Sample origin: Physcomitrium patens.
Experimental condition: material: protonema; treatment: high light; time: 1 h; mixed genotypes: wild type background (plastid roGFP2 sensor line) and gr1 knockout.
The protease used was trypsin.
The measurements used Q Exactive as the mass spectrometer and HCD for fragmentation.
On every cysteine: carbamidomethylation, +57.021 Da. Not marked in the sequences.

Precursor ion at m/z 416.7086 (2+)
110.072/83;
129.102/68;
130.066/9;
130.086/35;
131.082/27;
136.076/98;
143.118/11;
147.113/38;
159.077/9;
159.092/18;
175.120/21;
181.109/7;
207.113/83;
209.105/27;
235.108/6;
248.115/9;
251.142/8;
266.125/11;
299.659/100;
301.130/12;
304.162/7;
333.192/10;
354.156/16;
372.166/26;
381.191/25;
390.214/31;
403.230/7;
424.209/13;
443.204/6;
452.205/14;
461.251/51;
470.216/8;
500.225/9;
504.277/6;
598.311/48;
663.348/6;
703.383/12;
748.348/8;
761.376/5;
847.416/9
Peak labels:
y1 147.113
y2 333.192
y3 390.214
y4 461.251
y5 598.311
y5++ 299.659
y6 761.376
y6++ 381.191
b2 235.108
b3 372.166
b4 443.204
b5 500.225
y1-H2O 129.102
y1-NH3 130.086
b3-H2O 354.156
a2 207.113
int. HA-CO 181.109
int. HA 209.105
int. HAG 266.125
int. YH 301.130
int. HAGW 452.205
immonium H 110.072
immonium Y 136.076
immonium W 159.092
Best match: AYHAGWK
Probability: 0.99
Could also be: none close
PTMs: none
Mass error: -0.2 ppm
Backbone bonds with an ion: 6 of 6
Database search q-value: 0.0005
Measured neutral mass: 831.403 Da
Order taken from the database: none
Likely interfering peptide: SANKVDETVER (3+), giving b2 159.077, y1 175.120, y2 304.162, y3 403.230, y4 504.277, y6 748.348, y7 847.416